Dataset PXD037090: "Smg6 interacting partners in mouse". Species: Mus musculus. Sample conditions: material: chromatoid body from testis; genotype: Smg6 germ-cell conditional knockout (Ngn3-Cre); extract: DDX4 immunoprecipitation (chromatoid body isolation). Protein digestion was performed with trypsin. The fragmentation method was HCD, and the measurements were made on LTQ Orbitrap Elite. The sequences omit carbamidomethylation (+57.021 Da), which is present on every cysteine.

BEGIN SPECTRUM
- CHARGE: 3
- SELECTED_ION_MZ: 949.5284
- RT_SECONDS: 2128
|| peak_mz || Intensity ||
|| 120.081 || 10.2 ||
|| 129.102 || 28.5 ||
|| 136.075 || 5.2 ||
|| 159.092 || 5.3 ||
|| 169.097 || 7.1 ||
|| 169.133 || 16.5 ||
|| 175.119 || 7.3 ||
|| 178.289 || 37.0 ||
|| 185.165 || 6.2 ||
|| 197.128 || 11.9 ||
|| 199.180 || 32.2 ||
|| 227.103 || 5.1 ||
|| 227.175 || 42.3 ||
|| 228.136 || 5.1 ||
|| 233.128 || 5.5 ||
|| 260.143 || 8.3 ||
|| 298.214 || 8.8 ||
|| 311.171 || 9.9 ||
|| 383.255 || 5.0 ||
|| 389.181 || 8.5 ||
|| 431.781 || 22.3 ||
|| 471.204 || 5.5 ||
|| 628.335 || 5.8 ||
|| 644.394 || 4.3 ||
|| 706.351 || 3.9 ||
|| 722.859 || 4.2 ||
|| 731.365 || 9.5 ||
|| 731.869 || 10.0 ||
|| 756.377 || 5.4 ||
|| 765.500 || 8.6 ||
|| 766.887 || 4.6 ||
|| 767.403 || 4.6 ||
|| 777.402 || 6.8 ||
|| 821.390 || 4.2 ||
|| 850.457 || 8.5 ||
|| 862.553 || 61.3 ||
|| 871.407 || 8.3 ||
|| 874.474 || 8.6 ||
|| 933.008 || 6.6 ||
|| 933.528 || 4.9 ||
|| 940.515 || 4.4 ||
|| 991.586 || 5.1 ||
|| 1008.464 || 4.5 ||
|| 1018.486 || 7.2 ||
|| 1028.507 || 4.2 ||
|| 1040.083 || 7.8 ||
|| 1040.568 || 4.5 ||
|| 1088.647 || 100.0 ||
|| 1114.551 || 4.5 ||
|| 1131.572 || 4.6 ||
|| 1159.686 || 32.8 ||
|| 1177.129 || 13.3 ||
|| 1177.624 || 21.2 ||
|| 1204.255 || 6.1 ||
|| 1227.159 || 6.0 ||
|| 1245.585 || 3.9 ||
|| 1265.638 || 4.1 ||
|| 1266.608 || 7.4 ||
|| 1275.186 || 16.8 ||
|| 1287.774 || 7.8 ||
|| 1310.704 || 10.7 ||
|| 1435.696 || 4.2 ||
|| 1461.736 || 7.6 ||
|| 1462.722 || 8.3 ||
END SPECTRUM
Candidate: LLAPVNCTIADFLMKAPEPPPALIVR (90%)
Modified residues: only the fixed ones | Chemical formula: C131H216N32O34S2 | Mass error: +1.2 ppm | Matched intensity: 64% | Bond coverage: 11 of 25 | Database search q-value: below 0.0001 | From protein: 3'-5' RNA helicase YTHDC2 (Ythdc2, B2RR83) | Precursor neutral mass: 2845.563 Da
Marked peaks: 120.08 is immonium F | 169.10 is internal AP | 169.13 is internal PV-CO | 175.12 is y1+ | 197.13 is internal PV | 199.18 is a2+ | 227.10 is internal PE | 227.18 is b2+ | 260.14 is internal MK | 298.21 is b3+ | 311.17 is internal PVN | 383.26 is y7++ | 431.78 is y8++ | 471.20 is internal PVNC | 644.39 is y12++ | 765.50 is y7+ | 850.46 is y23+++ | 862.55 is y8+ | 991.59 is y9+ | 1040.08 is y19++ | 1088.65 is y10+ | 1159.69 is y11+ | 1177.13 is y21++ | 1177.62 is y21++ M+1 | 1275.19 is y23++ | 1287.77 is y12+ | 1310.70 is y24++